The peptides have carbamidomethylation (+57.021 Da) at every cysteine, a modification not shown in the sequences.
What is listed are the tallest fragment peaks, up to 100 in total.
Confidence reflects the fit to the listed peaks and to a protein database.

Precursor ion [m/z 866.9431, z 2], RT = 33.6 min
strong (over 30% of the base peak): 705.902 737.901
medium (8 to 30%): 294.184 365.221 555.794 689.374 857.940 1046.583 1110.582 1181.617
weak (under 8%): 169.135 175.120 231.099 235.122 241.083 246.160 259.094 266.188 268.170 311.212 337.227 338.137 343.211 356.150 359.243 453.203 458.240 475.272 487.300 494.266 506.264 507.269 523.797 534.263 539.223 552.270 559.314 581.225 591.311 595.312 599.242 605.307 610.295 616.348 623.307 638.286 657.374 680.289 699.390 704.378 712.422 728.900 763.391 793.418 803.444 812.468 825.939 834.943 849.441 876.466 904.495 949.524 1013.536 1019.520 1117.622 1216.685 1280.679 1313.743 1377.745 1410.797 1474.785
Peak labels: y(1) +R (175.12), y(2) +A (246.16), y(3) +L (359.24), y(4) +Q (487.30), y(5) +E (616.35), y(6) +M[Oxidation] (763.39), y(7) +L (876.47), y(8) +H (1013.54), y(8)^2 (507.27), y(9) +P (1110.58), y(9)^2 (555.79), y(10) +A (1181.62), y(10)^2 (591.31), y(11) +V (1280.68), y(12) +P (1377.75), y(12)^2 (689.37), y(13) +P (1474.79), y(13)^2 (737.90), b(2) +EE (259.09), b(3) +P (356.15), b(4) +P (453.20), b(5) +V (552.27), b(6) +A (623.31), y(7)-CH4SO (812.47), y(8)-CH4SO (949.52), y(9)-CH4SO (1046.58), y(9)-CH4SO^2 (523.80), y(10)-CH4SO (1117.62), y(10)-CH4SO^2 (559.31), y(11)-CH4SO (1216.69), y(12)-CH4SO (1313.74), y(12)-CH4SO^2 (657.37), y(13)-CH4SO (1410.80), y(13)-CH4SO^2 (705.90), y(13)-H2O^2 (728.90), y(14)-H2O^2 (793.42), b(2)-H2O (241.08), b(3)-H2O (338.14), b(5)-H2O (534.26), b(6)-H2O (605.31), a(2) (231.10), a(6) (595.31), precursor-CH4SO^2 (834.94), precursor-H2O^2 (857.94), int PH (235.12), int PVA (268.17), int PPV (294.18), int PPVA (365.22)
Best candidate: EEPPVAPHLM[Oxidation]EQLAR
Certainty: 99%
Modifications: oxidation on M10
Precursor mass error: +5.9 ppm
Share of listed intensity explained: 86%
Bond coverage: 13 of 14
Source protein: Kelch domain-containing protein 9 (KLHDC9, Q8NEP7)
Stretches of unproven order: none

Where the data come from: Taxon: Homo sapiens. Protease for the digest: trypsin. Peptides were fragmented with HCD.